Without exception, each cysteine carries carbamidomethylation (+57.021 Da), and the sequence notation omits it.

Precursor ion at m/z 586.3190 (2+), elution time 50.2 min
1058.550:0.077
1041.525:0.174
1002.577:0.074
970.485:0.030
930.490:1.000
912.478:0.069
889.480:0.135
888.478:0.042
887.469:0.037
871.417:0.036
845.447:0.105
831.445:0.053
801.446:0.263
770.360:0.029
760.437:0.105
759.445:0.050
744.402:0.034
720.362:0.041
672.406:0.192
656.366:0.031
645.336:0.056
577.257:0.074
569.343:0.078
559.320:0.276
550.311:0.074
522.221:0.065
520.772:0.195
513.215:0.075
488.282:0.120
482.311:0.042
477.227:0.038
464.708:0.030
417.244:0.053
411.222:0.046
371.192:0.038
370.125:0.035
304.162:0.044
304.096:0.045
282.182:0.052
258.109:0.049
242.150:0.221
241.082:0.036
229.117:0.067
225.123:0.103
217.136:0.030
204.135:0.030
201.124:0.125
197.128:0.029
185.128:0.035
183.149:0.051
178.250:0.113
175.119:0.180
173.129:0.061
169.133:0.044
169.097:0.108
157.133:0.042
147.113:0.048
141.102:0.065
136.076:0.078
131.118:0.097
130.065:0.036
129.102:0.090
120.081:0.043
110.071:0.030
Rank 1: IQEEIAALER, 99%
Elemental formula: C50H86N14O18
Calculated mass: 1170.6245 Da
Error: -0.9 ppm
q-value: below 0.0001
Neutral mass: 1170.623 Da
Residues the ladder does not order: none
Annotated peaks:
157.133,int IA-CO
175.119,y1
185.128,int IA
225.123,b2-NH3
242.150,b2
258.109,int QE
304.162,y2
371.192,b3
417.244,y3
488.282,y4
520.772,y9-H2O++
559.320,y5
672.406,y6
801.446,y7
912.478,y8-H2O
930.490,y8
1041.525,y9-NH3
1058.550,y9
Likely interfering peptide: DLVTVQVGGER [z=2] - b2 229.117, y6 645.336, b6 656.366, y7 744.402, y8 845.447

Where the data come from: Origin (species): Moorella thermoacetica ATCC 39073. Sample details: strain: ATCC 39073. Digestion was done with trypsin. Acquired on Orbitrap Fusion Lumos with HCD.